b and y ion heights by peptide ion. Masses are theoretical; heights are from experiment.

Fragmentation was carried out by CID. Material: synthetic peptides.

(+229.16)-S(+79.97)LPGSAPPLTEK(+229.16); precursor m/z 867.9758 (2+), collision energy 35
(376.276; 100) <y1>
(397.169; 90) <b1>
(457.281; 30) <y6²⁺>
(505.318; 50) <y2>
(510.253; 50) <b2>
(606.366; 80) <y3>
(607.305; 20) <b3>
(613.353; 30) <y10²⁺>
(664.327; 40) <b4>
(669.895; 10) <y11²⁺>
(719.450; 20) <y4>
(751.359; 20) <b5>
(816.503; 70) <y5>
(822.396; 130) <b6>
(913.556; 999) <y6>
(984.593; 140) <y7>
(1071.625; 50) <y8>
(1128.646; 40) <y9>
(1129.586; 30) <b9>
(1225.699; 819) <y10>
(1338.783; 130) <y11>
(1359.676; 20) <b11>

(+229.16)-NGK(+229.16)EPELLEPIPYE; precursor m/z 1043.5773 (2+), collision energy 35
(408.177; 150) <y3>
(613.861; 40) <b7²⁺>
(618.313; 50) <y5>
(670.403; 180) <b8²⁺>
(734.924; 589) <b9²⁺>
(747.356; 30) <y6>
(758.492; 30) <b3>
(783.451; 470) <b10²⁺>
(839.993; 999) <b11²⁺>
(843.464; 10) <y12²⁺>
(860.440; 10) <y7>
(871.974; 20) <y13²⁺>
(887.535; 80) <b4>
(888.519; 100) <b12²⁺>
(973.524; 20) <y8>
(984.588; 20) <b5>
(1113.630; 40) <b6>
(1199.619; 30) <y10>
(1226.714; 40) <b7>
(1339.799; 70) <b8>
(1468.841; 140) <b9>
(1678.978; 50) <b11>
(1742.941; 10) <y13>

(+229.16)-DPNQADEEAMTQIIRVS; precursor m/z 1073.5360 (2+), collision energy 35
(345.197; 480) <b1>
(361.219; 20) <y3>
(442.250; 20) <b2>
(474.303; 50) <y4>
(556.293; 70) <b3>
(574.311; 30) <y10²⁺>
(587.388; 50) <y5>
(638.832; 10) <y11²⁺>
(684.351; 140) <b4>
(696.345; 10) <y12²⁺>
(715.446; 80) <y6>
(731.864; 10) <y13²⁺>
(755.389; 160) <b5>
(795.893; 30) <y14²⁺>
(816.494; 140) <y7>
(852.915; 30) <y15²⁺>
(870.415; 869) <b6>
(901.441; 110) <y16²⁺>
(947.534; 210) <y8>
(971.481; 869) <b15²⁺>
(999.458; 240) <b7>
(1018.571; 320) <y9>
(1021.015; 999) <b16²⁺>
(1128.501; 190) <b8>
(1147.614; 190) <y10>
(1199.538; 190) <b9>
(1276.657; 819) <y11>
(1330.578; 130) <b10>
(1391.683; 170) <y12>
(1431.626; 70) <b11>
(1462.721; 160) <y13>
(1559.685; 60) <b12>
(1590.779; 50) <y14>
(1672.769; 50) <b13>
(1704.822; 10) <y15>
(1785.853; 80) <b14>
(1801.875; 809) <y16>

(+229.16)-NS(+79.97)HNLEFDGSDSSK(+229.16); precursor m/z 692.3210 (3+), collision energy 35
(275.674; 30) <y3²⁺>
(333.187; 120) <y4²⁺>
(344.213; 20) <b1>
(376.276; 290) <y1>
(381.660; 150) <b4²⁺>
(438.202; 190) <b5²⁺>
(463.308; 380) <y2>
(502.724; 719) <b6²⁺>
(511.211; 30) <b2>
(536.261; 90) <y8²⁺>
(550.340; 569) <y3>
(576.258; 410) <b7²⁺>
(600.783; 30) <y9²⁺>
(633.771; 999) <b8²⁺>
(648.270; 360) <b3>
(657.325; 110) <y10²⁺>
(662.282; 270) <b9²⁺>
(665.367; 619) <y4>
(705.798; 140) <b10²⁺>
(714.346; 330) <y11²⁺>
(752.399; 230) <y5>
(762.313; 100) <b4>
(763.312; 699) <b11²⁺>
(806.828; 250) <b12²⁺>
(809.420; 509) <y6>
(850.344; 130) <b13²⁺>
(866.375; 10) <y13²⁺>
(875.397; 130) <b5>
(924.447; 310) <y7>
(1004.440; 160) <b6>
(1071.516; 180) <y8>
(1151.508; 30) <b7>
(1200.558; 30) <y9>
(1313.642; 10) <y10>

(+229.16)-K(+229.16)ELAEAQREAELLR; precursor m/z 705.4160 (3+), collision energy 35
(288.203; 26) <y2>
(294.218; 13) <b1²⁺>
(358.739; 90) <b2²⁺>
(365.708; 13) <y6²⁺>
(401.287; 269) <y3>
(415.281; 115) <b3²⁺>
(443.759; 26) <y7²⁺>
(450.800; 90) <b4²⁺>
(507.788; 51) <y8²⁺>
(515.321; 128) <b5²⁺>
(530.330; 38) <y4>
(543.307; 679) <y9²⁺>
(550.839; 77) <b6²⁺>
(587.428; 102) <b1>
(601.367; 166) <y5>
(607.828; 26) <y10²⁺>
(614.869; 115) <b7²⁺>
(643.347; 38) <y11²⁺>
(692.919; 102) <b8²⁺>
(716.471; 128) <b2>
(730.409; 128) <y6>
(757.441; 192) <b9²⁺>
(764.410; 64) <y13²⁺>
(792.959; 154) <b10²⁺>
(829.555; 38) <b3>
(857.480; 628) <b11²⁺>
(886.510; 38) <y7>
(900.592; 154) <b4>
(914.022; 704) <b12²⁺>
(970.565; 999) <b13²⁺>
(1029.635; 256) <b5>
(1085.606; 26) <y9>
(1100.672; 13) <b6>
(1228.730; 26) <b7>

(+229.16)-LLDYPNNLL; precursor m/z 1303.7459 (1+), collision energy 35
(456.338; 90) <b2>
(473.272; 20) <y4>
(570.325; 80) <y5>
(571.365; 999) <b3>
(733.388; 110) <y6>
(734.429; 659) <b4>
(831.481; 40) <b5>
(848.415; 10) <y7>
(945.524; 90) <b6>
(961.499; 20) <y8>
(1059.567; 330) <b7>
(1172.651; 619) <b8>

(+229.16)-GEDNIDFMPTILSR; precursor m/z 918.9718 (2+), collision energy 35
(287.192; 20) <b1>
(375.235; 20) <y3>
(416.234; 100) <b2>
(488.319; 20) <y4>
(531.261; 689) <b3>
(645.304; 170) <b4>
(686.420; 220) <y6>
(758.388; 110) <b5>
(775.880; 20) <y13²⁺>
(817.460; 110) <y7>
(873.415; 989) <b6>
(964.528; 999) <y8>
(1020.484; 230) <b7>
(1079.555; 190) <y9>
(1151.524; 350) <b8>
(1192.639; 70) <y10>
(1306.682; 579) <y11>
(1349.625; 40) <b10>
(1421.709; 70) <y12>
(1462.708; 30) <b11>
(1550.752; 20) <y13>
(1575.793; 30) <b12>
(1662.825; 40) <b13>

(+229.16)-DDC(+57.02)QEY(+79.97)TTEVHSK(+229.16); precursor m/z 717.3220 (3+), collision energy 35
(232.158; 10) <y2²⁺>
(300.687; 170) <y3²⁺>
(345.197; 390) <b1>
(350.221; 40) <y4²⁺>
(376.276; 150) <y1>
(414.742; 30) <y5²⁺>
(460.224; 140) <b2>
(463.308; 509) <y2>
(465.266; 30) <y6²⁺>
(515.790; 20) <y7²⁺>
(600.367; 500) <y3>
(620.255; 70) <b3>
(637.305; 120) <y8²⁺>
(699.435; 999) <y4>
(701.826; 90) <y9²⁺>
(748.313; 110) <b4>
(765.856; 20) <y10²⁺>
(828.478; 90) <y5>
(844.329; 190) <b11²⁺>
(845.871; 100) <y11²⁺>
(877.356; 270) <b5>
(887.845; 60) <b12²⁺>
(903.384; 80) <y12²⁺>
(929.525; 120) <y6>
(1030.573; 30) <y7>
(1120.386; 90) <b6>
(1221.433; 30) <b7>
(1451.524; 70) <b9>
(1550.592; 100) <b10>

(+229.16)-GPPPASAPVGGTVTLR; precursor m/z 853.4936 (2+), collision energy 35
(287.192; 200) <b1>
(288.203; 30) <y2>
(384.244; 110) <b2>
(389.251; 30) <y3>
(450.269; 30) <y9²⁺>
(481.297; 10) <b3>
(488.319; 20) <y4>
(529.304; 10) <y11²⁺>
(589.367; 10) <y5>
(613.349; 90) <y13²⁺>
(646.388; 40) <y6>
(649.387; 140) <b5>
(661.875; 729) <y14²⁺>
(703.410; 140) <y7>
(710.401; 999) <y15²⁺>
(736.419; 230) <b6>
(802.478; 40) <y8>
(807.456; 500) <b7>
(899.531; 809) <y9>
(904.509; 20) <b8>
(970.568; 260) <y10>
(1003.577; 130) <b9>
(1057.600; 280) <y11>
(1060.599; 40) <b10>
(1117.620; 30) <b11>
(1128.637; 100) <y12>
(1218.668; 50) <b12>
(1225.690; 500) <y13>
(1317.736; 50) <b13>
(1322.743; 380) <y14>
(1418.784; 40) <b14>
(1419.795; 460) <y15>
(1531.868; 90) <b15>

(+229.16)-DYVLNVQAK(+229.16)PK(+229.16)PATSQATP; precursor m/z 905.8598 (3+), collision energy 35
(345.197; 22) <b1>
(508.260; 22) <b2>
(607.329; 43) <b3>
(720.413; 43) <b4>
(745.443; 326) <b9²⁺>
(772.384; 22) <y8>
(827.998; 65) <y12²⁺>
(834.456; 999) <b5>
(892.028; 43) <y13²⁺>
(933.524; 43) <b6>
(941.562; 22) <y14²⁺>
(972.598; 174) <b11²⁺>
(1055.125; 22) <y16²⁺>
(1056.643; 22) <b13²⁺>
(1061.583; 43) <b7>
(1132.620; 43) <b8>
(1150.683; 43) <b15²⁺>
(1186.191; 43) <y18²⁺>
(1214.712; 43) <b16²⁺>
(1226.694; 109) <y10>
(1250.231; 43) <b17²⁺>
(1489.878; 22) <b9>

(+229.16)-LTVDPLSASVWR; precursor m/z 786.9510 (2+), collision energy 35
(343.254; 70) <b1>
(444.302; 90) <b2>
(515.769; 20) <y9²⁺>
(543.370; 110) <b3>
(618.336; 10) <y5>
(658.397; 829) <b4>
(705.368; 20) <y6>
(755.450; 20) <b5>
(868.534; 30) <b6>
(915.505; 999) <y8>
(1026.603; 10) <b8>
(1030.532; 60) <y9>
(1113.635; 20) <b9>
(1129.600; 40) <y10>
(1212.704; 20) <b10>
(1230.648; 100) <y11>
(1398.783; 20) <b11>

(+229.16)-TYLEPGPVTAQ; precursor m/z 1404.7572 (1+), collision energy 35
(494.281; 110) <b2>
(515.282; 20) <y5>
(607.365; 180) <b3>
(669.357; 500) <y7>
(736.408; 999) <b4>
(798.399; 40) <y8>
(833.461; 70) <b5>
(890.482; 140) <b6>
(911.483; 10) <y9>
(987.535; 20) <b7>
(1074.547; 30) <y10>
(1086.603; 270) <b8>
(1187.651; 200) <b9>
(1258.688; 500) <b10>

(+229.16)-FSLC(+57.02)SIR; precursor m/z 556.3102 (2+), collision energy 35
(175.119; 648) <y1>
(288.203; 128) <y2>
(375.235; 128) <y3>
(377.239; 393) <b1>
(464.271; 298) <b2>
(535.266; 457) <y4>
(577.355; 372) <b3>
(648.350; 170) <y5>
(735.382; 808) <y6>
(737.385; 521) <b4>
(824.417; 999) <b5>
(937.501; 914) <b6>